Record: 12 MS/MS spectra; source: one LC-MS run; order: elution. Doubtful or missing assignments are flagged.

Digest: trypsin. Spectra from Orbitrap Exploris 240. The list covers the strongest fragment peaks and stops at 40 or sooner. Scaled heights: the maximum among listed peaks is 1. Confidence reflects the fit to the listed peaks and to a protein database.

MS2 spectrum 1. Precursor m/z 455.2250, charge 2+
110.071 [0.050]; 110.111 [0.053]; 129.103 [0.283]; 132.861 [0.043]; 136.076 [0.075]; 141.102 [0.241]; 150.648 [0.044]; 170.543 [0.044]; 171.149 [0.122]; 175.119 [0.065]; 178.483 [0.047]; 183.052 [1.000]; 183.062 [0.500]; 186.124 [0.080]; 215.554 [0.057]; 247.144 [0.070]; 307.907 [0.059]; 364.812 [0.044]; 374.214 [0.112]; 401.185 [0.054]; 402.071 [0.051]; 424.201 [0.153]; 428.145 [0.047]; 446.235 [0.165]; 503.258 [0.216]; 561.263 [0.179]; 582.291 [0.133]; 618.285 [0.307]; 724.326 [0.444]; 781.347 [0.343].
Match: [+57.0215]-KYDEAAR [0.30]; alternatively K[+57.0215]YDEAAR [0.20]; alternatively KYDE[+57.0215]AAR [0.10]; alternatively KYD[+57.0215]EAAR [0.05]
Fragment ions, taking the likeliest candidate:
110.071 [0.050] unknown; 110.111 [0.053] unknown; 129.103 [0.283] unknown; 132.861 [0.043] unknown; 136.076 [0.075] immonium Y; 141.102 [0.241] unknown; 150.648 [0.044] unknown; 170.543 [0.044] unknown; 171.149 [0.122] unknown; 175.119 [0.065] y1; 178.483 [0.047] unknown; 183.052 [1.000] unknown; 183.062 [0.500] unknown; 186.124 [0.080] b1; 215.554 [0.057] unknown; 247.144 [0.070] unknown; 307.907 [0.059] unknown; 364.812 [0.044] unknown; 374.214 [0.112] unknown; 401.185 [0.054] unknown; 402.071 [0.051] unknown; 424.201 [0.153] unknown; 428.145 [0.047] unknown; 446.235 [0.165] y4; 503.258 [0.216] unknown; 561.263 [0.179] y5; 582.291 [0.133] unknown; 618.285 [0.307] unknown; 724.326 [0.444] y6; 781.347 [0.343] unknown.

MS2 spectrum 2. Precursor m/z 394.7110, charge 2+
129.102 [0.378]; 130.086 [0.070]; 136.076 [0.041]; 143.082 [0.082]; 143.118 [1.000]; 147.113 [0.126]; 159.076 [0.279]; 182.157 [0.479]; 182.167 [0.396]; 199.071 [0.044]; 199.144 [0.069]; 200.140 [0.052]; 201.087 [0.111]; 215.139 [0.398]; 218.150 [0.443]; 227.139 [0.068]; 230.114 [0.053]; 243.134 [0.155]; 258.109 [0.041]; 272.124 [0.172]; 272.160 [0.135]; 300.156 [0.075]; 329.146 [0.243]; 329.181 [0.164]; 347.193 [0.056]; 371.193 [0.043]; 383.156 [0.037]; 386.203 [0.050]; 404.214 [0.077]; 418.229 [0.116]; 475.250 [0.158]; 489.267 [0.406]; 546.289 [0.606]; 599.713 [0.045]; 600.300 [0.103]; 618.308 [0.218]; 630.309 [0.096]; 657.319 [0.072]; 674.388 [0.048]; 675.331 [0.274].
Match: [+57.0215]-LEAAEAK [0.35]; alternatively LEAAE[+57.0215]AK [0.20]; alternatively LE[+57.0215]AAEAK [0.15]
Fragment ions, taking the likeliest candidate:
129.102 [0.378] y1-H2O; 130.086 [0.070] y1-NH3; 136.076 [0.041] unknown; 143.082 [0.082] int. AA; 143.118 [1.000] a1; 147.113 [0.126] y1; 159.076 [0.279] unknown; 182.157 [0.479] unknown; 182.167 [0.396] unknown; 199.071 [0.044] unknown; 199.144 [0.069] unknown; 200.140 [0.052] y2-H2O; 201.087 [0.111] int. EA; 215.139 [0.398] unknown; 218.150 [0.443] y2; 227.139 [0.068] unknown; 230.114 [0.053] unknown; 243.134 [0.155] unknown; 258.109 [0.041] unknown; 272.124 [0.172] int. EAA; 272.160 [0.135] a2; 300.156 [0.075] b2; 329.146 [0.243] unknown; 329.181 [0.164] y3-H2O; 347.193 [0.056] y3; 371.193 [0.043] b3; 383.156 [0.037] unknown; 386.203 [0.050] unknown; 404.214 [0.077] unknown; 418.229 [0.116] y4; 475.250 [0.158] unknown; 489.267 [0.406] y5; 546.289 [0.606] unknown; 599.713 [0.045] unknown; 600.300 [0.103] y6-H2O; 618.308 [0.218] y6; 630.309 [0.096] unknown; 657.319 [0.072] unknown; 674.388 [0.048] unknown; 675.331 [0.274] unknown.

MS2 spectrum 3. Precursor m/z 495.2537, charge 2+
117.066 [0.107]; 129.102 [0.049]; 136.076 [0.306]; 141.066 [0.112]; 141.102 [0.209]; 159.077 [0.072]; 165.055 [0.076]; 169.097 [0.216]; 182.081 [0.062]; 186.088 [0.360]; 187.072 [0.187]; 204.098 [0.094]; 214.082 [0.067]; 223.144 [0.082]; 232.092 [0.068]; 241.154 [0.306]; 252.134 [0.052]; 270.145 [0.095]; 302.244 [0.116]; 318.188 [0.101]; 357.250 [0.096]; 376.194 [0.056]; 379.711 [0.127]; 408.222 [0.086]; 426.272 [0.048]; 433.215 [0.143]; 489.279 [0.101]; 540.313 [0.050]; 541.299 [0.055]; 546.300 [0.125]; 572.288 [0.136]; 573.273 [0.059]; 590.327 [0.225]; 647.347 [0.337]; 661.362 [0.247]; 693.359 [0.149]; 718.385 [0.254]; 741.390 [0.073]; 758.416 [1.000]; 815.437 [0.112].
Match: [+57.0215]-SSPATADKR [0.40]
Fragment ions:
117.066 [0.107] a1; 129.102 [0.049] unknown; 136.076 [0.306] unknown; 141.066 [0.112] unknown; 141.102 [0.209] unknown; 159.077 [0.072] unknown; 165.055 [0.076] unknown; 169.097 [0.216] unknown; 182.081 [0.062] unknown; 186.088 [0.360] unknown; 187.072 [0.187] unknown; 204.098 [0.094] a2; 214.082 [0.067] b2-H2O; 223.144 [0.082] unknown; 232.092 [0.068] b2; 241.154 [0.306] unknown; 252.134 [0.052] int. PAT-H2O; 270.145 [0.095] int. PAT; 302.244 [0.116] unknown; 318.188 [0.101] unknown; 357.250 [0.096] unknown; 376.194 [0.056] unknown; 379.711 [0.127] y7++; 408.222 [0.086] unknown; 426.272 [0.048] unknown; 433.215 [0.143] unknown; 489.279 [0.101] y4; 540.313 [0.050] unknown; 541.299 [0.055] unknown; 546.300 [0.125] unknown; 572.288 [0.136] unknown; 573.273 [0.059] unknown; 590.327 [0.225] y5; 647.347 [0.337] unknown; 661.362 [0.247] y6; 693.359 [0.149] unknown; 718.385 [0.254] unknown; 741.390 [0.073] y7-NH3; 758.416 [1.000] y7; 815.437 [0.112] unknown.

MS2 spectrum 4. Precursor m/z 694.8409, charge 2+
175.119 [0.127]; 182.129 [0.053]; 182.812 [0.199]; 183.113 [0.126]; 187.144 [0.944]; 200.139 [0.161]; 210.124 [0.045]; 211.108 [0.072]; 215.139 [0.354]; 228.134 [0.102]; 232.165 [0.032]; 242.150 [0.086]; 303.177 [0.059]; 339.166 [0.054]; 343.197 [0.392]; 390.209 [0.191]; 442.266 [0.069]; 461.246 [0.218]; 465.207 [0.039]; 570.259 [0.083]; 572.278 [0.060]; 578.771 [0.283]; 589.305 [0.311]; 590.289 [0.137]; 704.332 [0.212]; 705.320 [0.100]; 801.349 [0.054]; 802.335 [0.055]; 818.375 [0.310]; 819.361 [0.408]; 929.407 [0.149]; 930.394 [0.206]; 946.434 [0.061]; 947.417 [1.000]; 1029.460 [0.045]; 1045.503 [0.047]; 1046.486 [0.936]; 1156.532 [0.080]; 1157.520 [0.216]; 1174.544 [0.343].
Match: TLQVQN[+0.9840]DQASQR [0.65]; alternatively TLQVQNDQ[+0.9840]ASQR [0.20]; alternatively TLQVQ[+0.9840]NDQASQR [0.10]
Fragment ions, taking the likeliest candidate:
175.119 [0.127] y1; 182.129 [0.053] unknown; 182.812 [0.199] unknown; 183.113 [0.126] unknown; 187.144 [0.944] a2; 200.139 [0.161] int. QV-CO; 210.124 [0.045] unknown; 211.108 [0.072] unknown; 215.139 [0.354] b2; 228.134 [0.102] int. QV; 232.165 [0.032] unknown; 242.150 [0.086] int. LQ; 303.177 [0.059] y2; 339.166 [0.054] unknown; 343.197 [0.392] b3; 390.209 [0.191] y3; 442.266 [0.069] b4; 461.246 [0.218] y4; 465.207 [0.039] y8-H2O++; 570.259 [0.083] unknown; 572.278 [0.060] y5-NH3; 578.771 [0.283] y10-H2O++; 589.305 [0.311] y5; 590.289 [0.137] unknown; 704.332 [0.212] y6; 705.320 [0.100] unknown; 801.349 [0.054] y7-H2O; 802.335 [0.055] y7-NH3; 818.375 [0.310] unknown; 819.361 [0.408] y7; 929.407 [0.149] y8-H2O; 930.394 [0.206] y8-NH3; 946.434 [0.061] unknown; 947.417 [1.000] y8; 1029.460 [0.045] y9-NH3; 1045.503 [0.047] unknown; 1046.486 [0.936] y9; 1156.532 [0.080] y10-H2O; 1157.520 [0.216] y10-NH3; 1174.544 [0.343] y10.

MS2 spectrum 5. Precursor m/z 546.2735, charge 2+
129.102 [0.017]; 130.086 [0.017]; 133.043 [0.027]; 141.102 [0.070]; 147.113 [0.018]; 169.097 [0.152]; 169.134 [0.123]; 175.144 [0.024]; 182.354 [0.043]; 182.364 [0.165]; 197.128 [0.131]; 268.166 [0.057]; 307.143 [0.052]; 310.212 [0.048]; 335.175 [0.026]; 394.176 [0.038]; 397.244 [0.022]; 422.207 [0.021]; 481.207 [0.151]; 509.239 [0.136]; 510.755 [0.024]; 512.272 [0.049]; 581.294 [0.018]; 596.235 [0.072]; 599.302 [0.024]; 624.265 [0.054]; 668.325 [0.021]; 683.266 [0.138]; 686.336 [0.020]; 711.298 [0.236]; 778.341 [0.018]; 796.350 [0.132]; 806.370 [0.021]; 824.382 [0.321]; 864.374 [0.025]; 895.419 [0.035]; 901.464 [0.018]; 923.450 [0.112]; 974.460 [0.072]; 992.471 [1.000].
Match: unknown

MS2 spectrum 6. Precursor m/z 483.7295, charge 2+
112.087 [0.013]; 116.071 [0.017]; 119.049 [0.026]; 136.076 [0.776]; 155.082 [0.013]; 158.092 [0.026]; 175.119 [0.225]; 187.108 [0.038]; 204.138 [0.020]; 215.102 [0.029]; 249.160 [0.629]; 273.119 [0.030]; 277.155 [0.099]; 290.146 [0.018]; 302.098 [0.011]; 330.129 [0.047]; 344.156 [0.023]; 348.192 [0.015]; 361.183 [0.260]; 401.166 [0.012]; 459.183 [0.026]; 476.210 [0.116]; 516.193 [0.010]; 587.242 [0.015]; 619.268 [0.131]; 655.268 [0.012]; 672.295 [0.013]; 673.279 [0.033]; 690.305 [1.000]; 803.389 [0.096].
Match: YIAE[+14.0157]DADR [0.90]
Calculated monoisotopic mass: 965.4454 Da
Error: -1.0 ppm
Intensity explained: 97%
Cleavages seen: 7 of 7
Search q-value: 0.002
Fragment ions:
112.087 [0.013] immonium R-NH3; 116.071 [0.017] unknown; 119.049 [0.026] unknown; 136.076 [0.776] immonium Y; 155.082 [0.013] unknown; 158.092 [0.026] y1-NH3; 175.119 [0.225] y1; 187.108 [0.038] int. AE[+14.0157]-CO; 204.138 [0.020] unknown; 215.102 [0.029] int. AE[+14.0157]; 249.160 [0.629] a2; 273.119 [0.030] y2-NH3; 277.155 [0.099] b2; 290.146 [0.018] y2; 302.098 [0.011] int. DAD; 330.129 [0.047] int. AE[+14.0157]D; 344.156 [0.023] y3-NH3; 348.192 [0.015] b3; 361.183 [0.260] y3; 401.166 [0.012] int. AE[+14.0157]DA; 459.183 [0.026] y4-NH3; 476.210 [0.116] y4; 516.193 [0.010] unknown; 587.242 [0.015] unknown; 619.268 [0.131] y5; 655.268 [0.012] unknown; 672.295 [0.013] y6-H2O; 673.279 [0.033] y6-NH3; 690.305 [1.000] y6; 803.389 [0.096] y7.

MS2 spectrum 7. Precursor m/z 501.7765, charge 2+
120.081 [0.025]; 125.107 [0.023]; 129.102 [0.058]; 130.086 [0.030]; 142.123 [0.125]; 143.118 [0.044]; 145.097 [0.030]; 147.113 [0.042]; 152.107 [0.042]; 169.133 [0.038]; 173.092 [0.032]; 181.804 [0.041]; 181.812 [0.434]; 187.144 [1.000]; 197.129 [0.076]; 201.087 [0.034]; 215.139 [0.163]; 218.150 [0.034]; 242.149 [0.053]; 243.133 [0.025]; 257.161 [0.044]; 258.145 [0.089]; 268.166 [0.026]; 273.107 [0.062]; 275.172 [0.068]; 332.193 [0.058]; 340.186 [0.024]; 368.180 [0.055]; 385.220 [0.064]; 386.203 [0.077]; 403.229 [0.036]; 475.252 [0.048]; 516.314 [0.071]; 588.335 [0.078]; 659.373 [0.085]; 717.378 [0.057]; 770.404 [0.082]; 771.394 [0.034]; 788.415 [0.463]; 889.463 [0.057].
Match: LTAEIE[+14.0157]NAK [0.90]
Calculated monoisotopic mass: 1001.5393 Da
Error: -0.9 ppm
Intensity explained: 62%
Cleavages seen: 8 of 8
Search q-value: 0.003
Fragment ions:
120.081 [0.025] unknown; 125.107 [0.023] unknown; 129.102 [0.058] y1-H2O; 130.086 [0.030] y1-NH3; 142.123 [0.125] unknown; 143.118 [0.044] unknown; 145.097 [0.030] int. TA-CO; 147.113 [0.042] y1; 152.107 [0.042] unknown; 169.133 [0.038] unknown; 173.092 [0.032] int. TA; 181.804 [0.041] unknown; 181.812 [0.434] unknown; 187.144 [1.000] a2; 197.129 [0.076] b2-H2O; 201.087 [0.034] int. AE; 215.139 [0.163] b2; 218.150 [0.034] y2; 242.149 [0.053] unknown; 243.133 [0.025] int. EI; 257.161 [0.044] unknown; 258.145 [0.089] unknown; 268.166 [0.026] b3-H2O; 273.107 [0.062] unknown; 275.172 [0.068] unknown; 332.193 [0.058] y3; 340.186 [0.024] unknown; 368.180 [0.055] unknown; 385.220 [0.064] unknown; 386.203 [0.077] unknown; 403.229 [0.036] unknown; 475.252 [0.048] y4; 516.314 [0.071] unknown; 588.335 [0.078] y5; 659.373 [0.085] unknown; 717.378 [0.057] y6; 770.404 [0.082] y7-H2O; 771.394 [0.034] y7-NH3; 788.415 [0.463] y7; 889.463 [0.057] y8.

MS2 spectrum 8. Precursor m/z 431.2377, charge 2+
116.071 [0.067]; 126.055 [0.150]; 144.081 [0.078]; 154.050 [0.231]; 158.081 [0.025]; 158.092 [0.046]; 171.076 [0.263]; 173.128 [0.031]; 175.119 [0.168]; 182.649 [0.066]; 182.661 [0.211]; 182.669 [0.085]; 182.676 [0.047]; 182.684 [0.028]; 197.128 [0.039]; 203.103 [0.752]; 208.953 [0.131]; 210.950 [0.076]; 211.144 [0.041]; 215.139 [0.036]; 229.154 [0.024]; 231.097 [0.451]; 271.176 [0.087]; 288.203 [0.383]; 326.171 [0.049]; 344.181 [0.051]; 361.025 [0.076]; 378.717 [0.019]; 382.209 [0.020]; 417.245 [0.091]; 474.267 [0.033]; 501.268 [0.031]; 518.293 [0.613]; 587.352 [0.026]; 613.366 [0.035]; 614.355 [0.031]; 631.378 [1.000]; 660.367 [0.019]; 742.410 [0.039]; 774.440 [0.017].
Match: TEITELR [0.85]
Calculated monoisotopic mass: 860.4603 Da
Error: +0.6 ppm
Intensity explained: 69%
Cleavages seen: 5 of 6
Fragment ions:
116.071 [0.067] unknown; 126.055 [0.150] unknown; 144.081 [0.078] unknown; 154.050 [0.231] unknown; 158.081 [0.025] unknown; 158.092 [0.046] y1-NH3; 171.076 [0.263] unknown; 173.128 [0.031] unknown; 175.119 [0.168] y1; 182.649 [0.066] unknown; 182.661 [0.211] unknown; 182.669 [0.085] unknown; 182.676 [0.047] unknown; 182.684 [0.028] unknown; 197.128 [0.039] int. IT-H2O; 203.103 [0.752] a2; 208.953 [0.131] unknown; 210.950 [0.076] unknown; 211.144 [0.041] unknown; 215.139 [0.036] int. IT; 229.154 [0.024] unknown; 231.097 [0.451] b2; 271.176 [0.087] y2-NH3; 288.203 [0.383] y2; 326.171 [0.049] b3-H2O; 344.181 [0.051] b3; 361.025 [0.076] unknown; 378.717 [0.019] unknown; 382.209 [0.020] unknown; 417.245 [0.091] y3; 474.267 [0.033] unknown; 501.268 [0.031] y4-NH3; 518.293 [0.613] y4; 587.352 [0.026] unknown; 613.366 [0.035] y5-H2O; 614.355 [0.031] y5-NH3; 631.378 [1.000] y5; 660.367 [0.019] unknown; 742.410 [0.039] y6-H2O; 774.440 [0.017] unknown.

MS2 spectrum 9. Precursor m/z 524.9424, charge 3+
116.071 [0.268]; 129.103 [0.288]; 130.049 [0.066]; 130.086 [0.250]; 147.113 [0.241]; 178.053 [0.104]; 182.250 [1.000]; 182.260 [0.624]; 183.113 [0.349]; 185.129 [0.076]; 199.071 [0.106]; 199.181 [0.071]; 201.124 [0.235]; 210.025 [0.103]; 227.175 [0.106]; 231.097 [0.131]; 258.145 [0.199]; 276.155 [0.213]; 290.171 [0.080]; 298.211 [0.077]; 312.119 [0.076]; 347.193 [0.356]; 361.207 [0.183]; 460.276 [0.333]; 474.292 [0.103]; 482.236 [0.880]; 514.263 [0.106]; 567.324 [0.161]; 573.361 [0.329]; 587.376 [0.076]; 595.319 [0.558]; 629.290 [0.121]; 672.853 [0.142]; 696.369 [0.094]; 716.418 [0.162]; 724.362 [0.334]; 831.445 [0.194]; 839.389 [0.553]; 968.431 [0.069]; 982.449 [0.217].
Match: EVDRLEDE[+14.0157]LLAEK [0.85]
Calculated monoisotopic mass: 1571.8043 Da
Error: +0.7 ppm
Intensity explained: 61%
Cleavages seen: 8 of 12
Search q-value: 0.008
Fragment ions:
116.071 [0.268] unknown; 129.103 [0.288] y1-H2O; 130.049 [0.066] unknown; 130.086 [0.250] y1-NH3; 147.113 [0.241] y1; 178.053 [0.104] unknown; 182.250 [1.000] unknown; 182.260 [0.624] unknown; 183.113 [0.349] unknown; 185.129 [0.076] int. LA; 199.071 [0.106] unknown; 199.181 [0.071] int. LL-CO; 201.124 [0.235] a2; 210.025 [0.103] unknown; 227.175 [0.106] int. LL; 231.097 [0.131] unknown; 258.145 [0.199] y2-H2O; 276.155 [0.213] y2; 290.171 [0.080] unknown; 298.211 [0.077] int. LLA; 312.119 [0.076] unknown; 347.193 [0.356] y3; 361.207 [0.183] unknown; 460.276 [0.333] y4; 474.292 [0.103] unknown; 482.236 [0.880] b4-H2O; 514.263 [0.106] int. DRLE; 567.324 [0.161] unknown; 573.361 [0.329] y5; 587.376 [0.076] unknown; 595.319 [0.558] b5-H2O; 629.290 [0.121] unknown; 672.853 [0.142] y11++; 696.369 [0.094] unknown; 716.418 [0.162] y6; 724.362 [0.334] b6-H2O; 831.445 [0.194] y7; 839.389 [0.553] b7-H2O; 968.431 [0.069] unknown; 982.449 [0.217] b8-H2O.

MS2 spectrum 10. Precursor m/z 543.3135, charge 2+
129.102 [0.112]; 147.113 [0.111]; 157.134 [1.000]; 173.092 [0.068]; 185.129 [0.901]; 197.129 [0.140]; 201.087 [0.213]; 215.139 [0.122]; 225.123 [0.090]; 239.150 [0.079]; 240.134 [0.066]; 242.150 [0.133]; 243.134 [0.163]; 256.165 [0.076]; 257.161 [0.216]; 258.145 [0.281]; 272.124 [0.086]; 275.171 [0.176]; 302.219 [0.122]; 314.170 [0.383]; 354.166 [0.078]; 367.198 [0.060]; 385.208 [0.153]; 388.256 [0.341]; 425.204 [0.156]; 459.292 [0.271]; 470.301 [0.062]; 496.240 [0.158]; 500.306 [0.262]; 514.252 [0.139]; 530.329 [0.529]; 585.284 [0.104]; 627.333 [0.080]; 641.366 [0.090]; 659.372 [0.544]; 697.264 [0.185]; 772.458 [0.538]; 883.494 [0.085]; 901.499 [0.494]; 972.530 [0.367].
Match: LAELE[+14.0157]GALQK [0.25]
Fragment ions:
129.102 [0.112] y1-H2O; 147.113 [0.111] y1; 157.134 [1.000] a2; 173.092 [0.068] int. AE-CO; 185.129 [0.901] b2; 197.129 [0.140] unknown; 201.087 [0.213] int. AE; 215.139 [0.122] int. EL-CO; 225.123 [0.090] int. EL-H2O; 239.150 [0.079] unknown; 240.134 [0.066] unknown; 242.150 [0.133] int. LQ; 243.134 [0.163] int. EL; 256.165 [0.076] unknown; 257.161 [0.216] y2-H2O; 258.145 [0.281] y2-NH3; 272.124 [0.086] int. E[+14.0157]GA; 275.171 [0.176] y2; 302.219 [0.122] unknown; 314.170 [0.383] b3; 354.166 [0.078] unknown; 367.198 [0.060] unknown; 385.208 [0.153] int. LE[+14.0157]GA; 388.256 [0.341] y3; 425.204 [0.156] unknown; 459.292 [0.271] y4; 470.301 [0.062] unknown; 496.240 [0.158] unknown; 500.306 [0.262] unknown; 514.252 [0.139] unknown; 530.329 [0.529] unknown; 585.284 [0.104] unknown; 627.333 [0.080] b6; 641.366 [0.090] y6-H2O; 659.372 [0.544] y6; 697.264 [0.185] unknown; 772.458 [0.538] y7; 883.494 [0.085] y8-H2O; 901.499 [0.494] y8; 972.530 [0.367] y9.

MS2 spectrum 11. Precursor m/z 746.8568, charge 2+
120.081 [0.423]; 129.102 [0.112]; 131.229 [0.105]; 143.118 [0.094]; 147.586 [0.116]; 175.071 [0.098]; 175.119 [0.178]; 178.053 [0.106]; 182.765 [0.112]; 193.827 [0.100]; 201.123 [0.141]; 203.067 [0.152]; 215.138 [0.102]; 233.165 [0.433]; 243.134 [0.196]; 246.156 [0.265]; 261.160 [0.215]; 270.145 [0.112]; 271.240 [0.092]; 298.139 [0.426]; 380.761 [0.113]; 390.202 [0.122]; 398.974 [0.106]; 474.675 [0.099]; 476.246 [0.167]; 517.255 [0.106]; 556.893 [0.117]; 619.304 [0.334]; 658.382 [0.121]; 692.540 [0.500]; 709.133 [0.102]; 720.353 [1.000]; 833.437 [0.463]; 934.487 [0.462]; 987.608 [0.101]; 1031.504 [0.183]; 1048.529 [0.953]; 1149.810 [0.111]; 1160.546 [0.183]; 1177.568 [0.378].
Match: DSLENTLTE[+14.0157]SE[+14.0157]AR [0.90]
Calculated monoisotopic mass: 1491.7053 Da
Error: -4.2 ppm
Intensity explained: 61%
Cleavages seen: 10 of 12
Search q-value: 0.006
Fragment ions:
120.081 [0.423] unknown; 129.102 [0.112] unknown; 131.229 [0.105] unknown; 143.118 [0.094] unknown; 147.586 [0.116] unknown; 175.071 [0.098] a2; 175.119 [0.178] y1; 178.053 [0.106] unknown; 182.765 [0.112] unknown; 193.827 [0.100] unknown; 201.123 [0.141] int. SL; 203.067 [0.152] b2; 215.138 [0.102] int. TL; 233.165 [0.433] unknown; 243.134 [0.196] int. LE; 246.156 [0.265] y2; 261.160 [0.215] unknown; 270.145 [0.112] unknown; 271.240 [0.092] unknown; 298.139 [0.426] b3-H2O; 380.761 [0.113] unknown; 390.202 [0.122] unknown; 398.974 [0.106] unknown; 474.675 [0.099] unknown; 476.246 [0.167] y4; 517.255 [0.106] unknown; 556.893 [0.117] unknown; 619.304 [0.334] y5; 658.382 [0.121] unknown; 692.540 [0.500] unknown; 709.133 [0.102] unknown; 720.353 [1.000] y6; 833.437 [0.463] y7; 934.487 [0.462] y8; 987.608 [0.101] unknown; 1031.504 [0.183] y9-NH3; 1048.529 [0.953] y9; 1149.810 [0.111] unknown; 1160.546 [0.183] y10-NH3; 1177.568 [0.378] y10.

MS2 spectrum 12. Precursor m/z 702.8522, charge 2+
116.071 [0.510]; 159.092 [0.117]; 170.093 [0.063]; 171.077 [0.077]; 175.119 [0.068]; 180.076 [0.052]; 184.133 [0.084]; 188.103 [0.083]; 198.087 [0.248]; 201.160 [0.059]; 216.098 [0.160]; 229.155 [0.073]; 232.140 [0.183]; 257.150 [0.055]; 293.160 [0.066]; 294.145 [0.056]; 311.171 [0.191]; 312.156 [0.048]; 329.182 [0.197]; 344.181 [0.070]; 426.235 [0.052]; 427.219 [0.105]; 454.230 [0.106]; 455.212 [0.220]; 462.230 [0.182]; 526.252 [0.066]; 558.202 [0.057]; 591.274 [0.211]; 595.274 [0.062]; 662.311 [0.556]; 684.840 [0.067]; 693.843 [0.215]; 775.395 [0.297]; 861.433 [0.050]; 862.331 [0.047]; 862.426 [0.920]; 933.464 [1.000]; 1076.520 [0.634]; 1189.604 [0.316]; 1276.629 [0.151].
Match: QSLE[+14.0157]ASLAETEGR [0.90]
Calculated monoisotopic mass: 1403.6892 Da
Error: +0.4 ppm
Intensity explained: 80%
Cleavages seen: 11 of 12
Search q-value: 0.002
Fragment ions:
116.071 [0.510] unknown; 159.092 [0.117] unknown; 170.093 [0.063] unknown; 171.077 [0.077] unknown; 175.119 [0.068] y1; 180.076 [0.052] unknown; 184.133 [0.084] unknown; 188.103 [0.083] a2; 198.087 [0.248] b2-H2O; 201.160 [0.059] unknown; 216.098 [0.160] b2; 229.155 [0.073] int. LE[+14.0157]-CO; 232.140 [0.183] y2; 257.150 [0.055] int. LE[+14.0157]; 293.160 [0.066] unknown; 294.145 [0.056] unknown; 311.171 [0.191] b3-H2O; 312.156 [0.048] b3-NH3; 329.182 [0.197] b3; 344.181 [0.070] int. SLE[+14.0157]; 426.235 [0.052] unknown; 427.219 [0.105] unknown; 454.230 [0.106] b4-H2O; 455.212 [0.220] b4-NH3; 462.230 [0.182] y4; 526.252 [0.066] b5-NH3; 558.202 [0.057] unknown; 591.274 [0.211] y5; 595.274 [0.062] unknown; 662.311 [0.556] y6; 684.840 [0.067] unknown; 693.843 [0.215] parent-H2O++; 775.395 [0.297] y7; 861.433 [0.050] unknown; 862.331 [0.047] unknown; 862.426 [0.920] y8; 933.464 [1.000] y9; 1076.520 [0.634] y10; 1189.604 [0.316] y11; 1276.629 [0.151] y12.